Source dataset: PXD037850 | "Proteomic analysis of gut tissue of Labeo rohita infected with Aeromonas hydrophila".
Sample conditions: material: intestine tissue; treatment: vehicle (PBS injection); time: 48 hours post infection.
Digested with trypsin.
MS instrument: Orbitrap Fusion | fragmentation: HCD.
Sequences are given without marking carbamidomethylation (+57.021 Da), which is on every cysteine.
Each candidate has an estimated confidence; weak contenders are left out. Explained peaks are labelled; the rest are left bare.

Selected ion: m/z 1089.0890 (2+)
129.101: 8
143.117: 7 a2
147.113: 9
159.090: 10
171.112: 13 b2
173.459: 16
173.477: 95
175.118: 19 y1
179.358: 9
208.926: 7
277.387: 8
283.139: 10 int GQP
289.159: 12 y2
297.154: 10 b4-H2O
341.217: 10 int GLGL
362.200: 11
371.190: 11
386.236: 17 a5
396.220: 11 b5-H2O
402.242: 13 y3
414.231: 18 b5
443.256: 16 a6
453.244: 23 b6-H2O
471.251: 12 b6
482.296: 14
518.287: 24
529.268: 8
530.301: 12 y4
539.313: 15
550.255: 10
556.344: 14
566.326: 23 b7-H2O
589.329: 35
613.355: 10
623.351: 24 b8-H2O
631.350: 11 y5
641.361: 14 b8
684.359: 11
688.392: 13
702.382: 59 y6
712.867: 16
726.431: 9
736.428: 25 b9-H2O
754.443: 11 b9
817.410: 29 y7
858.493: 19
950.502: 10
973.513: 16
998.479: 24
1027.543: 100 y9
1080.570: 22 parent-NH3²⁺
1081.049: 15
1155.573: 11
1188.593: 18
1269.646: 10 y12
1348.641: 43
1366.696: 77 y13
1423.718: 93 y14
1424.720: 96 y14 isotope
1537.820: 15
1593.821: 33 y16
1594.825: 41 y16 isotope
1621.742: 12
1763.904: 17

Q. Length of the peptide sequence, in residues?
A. Its length is 23 residues.

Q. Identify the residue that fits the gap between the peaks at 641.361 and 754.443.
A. The match is leucine or isoleucine (L/I): gap 113.082, residue mass 113.084.

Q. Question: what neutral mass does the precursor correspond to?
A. The expression (m/z − 1.00728) × 2 evaluates to 2176.163 Da.

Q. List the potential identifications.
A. GLSGVGLGLGPGGQPIDATQLNR
Probability: 99%
Lower-ranked matches: none in contention

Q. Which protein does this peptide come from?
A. Heterogeneous nuclear ribonucleoprotein M (H4Q32_000400, A0ABQ8LJ23), residues 317 to 339.

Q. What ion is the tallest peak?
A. That's y9 at m/z 1027.543, in other words the last 9 residues (PIDATQLNR), charge 1+.

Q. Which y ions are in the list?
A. y1, y2, y3, y4, y5, y6, y7, y9, y12, y13, y14 and y16.